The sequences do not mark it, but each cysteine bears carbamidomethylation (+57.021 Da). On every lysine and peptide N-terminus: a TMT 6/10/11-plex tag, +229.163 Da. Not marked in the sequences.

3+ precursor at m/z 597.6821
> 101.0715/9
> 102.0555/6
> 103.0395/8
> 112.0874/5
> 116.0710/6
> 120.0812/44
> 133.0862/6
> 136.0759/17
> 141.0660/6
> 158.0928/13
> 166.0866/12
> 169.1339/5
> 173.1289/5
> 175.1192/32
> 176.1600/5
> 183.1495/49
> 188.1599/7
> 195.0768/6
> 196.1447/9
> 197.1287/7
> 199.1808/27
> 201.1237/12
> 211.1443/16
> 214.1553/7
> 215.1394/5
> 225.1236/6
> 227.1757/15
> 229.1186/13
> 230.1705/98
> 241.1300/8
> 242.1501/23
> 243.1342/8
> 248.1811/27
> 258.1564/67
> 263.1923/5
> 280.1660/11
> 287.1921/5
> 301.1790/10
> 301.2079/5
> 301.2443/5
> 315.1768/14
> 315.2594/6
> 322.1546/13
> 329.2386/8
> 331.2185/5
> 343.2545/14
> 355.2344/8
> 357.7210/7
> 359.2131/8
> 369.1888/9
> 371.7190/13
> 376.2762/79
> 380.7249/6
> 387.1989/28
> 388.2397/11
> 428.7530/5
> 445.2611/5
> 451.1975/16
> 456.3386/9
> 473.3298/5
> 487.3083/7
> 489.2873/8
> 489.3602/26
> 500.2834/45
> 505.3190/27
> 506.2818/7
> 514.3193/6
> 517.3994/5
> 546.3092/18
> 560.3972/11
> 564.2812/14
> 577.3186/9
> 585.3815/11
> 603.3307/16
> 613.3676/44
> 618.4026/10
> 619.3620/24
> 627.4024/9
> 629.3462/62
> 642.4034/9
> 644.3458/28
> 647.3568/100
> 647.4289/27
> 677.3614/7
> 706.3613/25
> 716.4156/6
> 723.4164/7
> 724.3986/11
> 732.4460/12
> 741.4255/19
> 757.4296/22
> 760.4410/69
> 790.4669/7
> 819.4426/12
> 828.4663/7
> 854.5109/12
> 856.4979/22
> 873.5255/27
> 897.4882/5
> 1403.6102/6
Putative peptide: GTTGTILLQLLEM(+15.99)R
Chance of being right: 0.99
Mods: oxidation on M13 | Formula: C75[13C]4H140N19[15N]O24S | Calculated monoisotopic mass: 1790.0175 Da | Share of listed intensity explained: 45% | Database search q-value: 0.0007 | Source protein: Small ribosomal subunit protein uS4c (rps4, Q4G3A4) | Measured neutral mass: 1790.024 Da | Residues whose order the peaks leave open: L8-Q9
Marked peaks: 175.1192 -> y1 | 322.1546 -> y2 | 451.1975 -> y3 | 564.2812 -> y4 | 677.3614 -> y5 | 287.1921 -> b1 | 388.2397 -> b2 | 489.2873 -> b3 | 546.3092 -> b4 | 647.3568 -> b5 | 760.4410 -> b6 | 873.5255 -> b7 | 158.0928 -> y1-NH3 | 258.1564 -> y2-CH4SO | 387.1989 -> y3-CH4SO | 500.2834 -> y4-CH4SO | 613.3676 -> y5-CH4SO | 741.4255 -> y6-CH4SO | 854.5109 -> y7-CH4SO | 629.3462 -> b5-H2O | 619.3620 -> a5 | 732.4460 -> a6 | 355.2344 -> int LLQ | 101.0715 -> imm(Q) | 102.0555 -> imm(E) | 112.0874 -> imm(R-NH3) | 230.1705 -> whole tag

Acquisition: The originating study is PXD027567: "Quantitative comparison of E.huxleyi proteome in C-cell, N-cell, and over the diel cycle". Taxonomy: Emiliania huxleyi. Digestion protease: trypsin. Instrument used: Q Exactive HF. Fragmentation used: HCD.